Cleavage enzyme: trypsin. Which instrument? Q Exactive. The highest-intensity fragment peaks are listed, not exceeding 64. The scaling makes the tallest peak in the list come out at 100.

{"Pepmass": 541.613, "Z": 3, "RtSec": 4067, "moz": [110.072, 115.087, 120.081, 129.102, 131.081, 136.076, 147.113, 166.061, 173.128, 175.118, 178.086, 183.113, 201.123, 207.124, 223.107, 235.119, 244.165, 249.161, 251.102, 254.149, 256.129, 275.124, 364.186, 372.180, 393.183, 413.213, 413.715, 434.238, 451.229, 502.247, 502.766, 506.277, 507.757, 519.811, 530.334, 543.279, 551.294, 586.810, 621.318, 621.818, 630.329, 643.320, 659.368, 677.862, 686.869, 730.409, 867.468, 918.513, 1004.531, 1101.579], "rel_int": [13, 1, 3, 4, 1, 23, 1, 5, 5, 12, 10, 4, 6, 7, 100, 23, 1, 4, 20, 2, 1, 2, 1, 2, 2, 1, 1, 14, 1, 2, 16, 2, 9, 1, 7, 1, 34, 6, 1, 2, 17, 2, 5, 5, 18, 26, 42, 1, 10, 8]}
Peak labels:
| m/z | ion |
|---|---|
| 175.118 | y1 +R |
| 530.334 | y4 +LLE |
| 659.368 | y5 +E |
| 730.409 | y6 +A |
| 867.468 | y7 +H |
| 434.238 | y7(2+) |
| 1004.531 | y8 +H |
| 502.766 | y8(2+) |
| 1101.579 | y9 +P |
| 551.294 | y9(2+) |
| 586.810 | y10(2+) +A |
| 630.329 | y11(2+) +S |
| 686.869 | y12(2+) +L |
| 251.102 | b2 +SY |
| 364.186 | b3 +L |
| 621.318 | y11-H2O(2+) |
| 621.818 | y11-NH3(2+) |
| 677.862 | y12-H2O(2+) |
| 223.107 | a2 |
| 173.128 | int LS-CO |
| 183.113 | int LS-H2O |
| 201.123 | int LS |
| 207.124 | int PH-CO |
| 235.119 | int PH |
| 256.129 | int SAP |
| 275.124 | int HH |
| 372.180 | int PHH |
| 451.229 | int HAEL |
| 110.072 | H immonium |
| 136.076 | Y immonium |
Sequences that fit:
- SYLSAPHHAELLER, very high, 99%
Modified residues: none; Elemental formula: C72H111N21O22; Calculated mass: 1621.8213 Da; Share of listed intensity explained: 89%; Bonds covered: 10 of 13; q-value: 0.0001; Observed mass: 1621.817 Da; Order not fixed by the main ion series: S1-Y2, L11-E13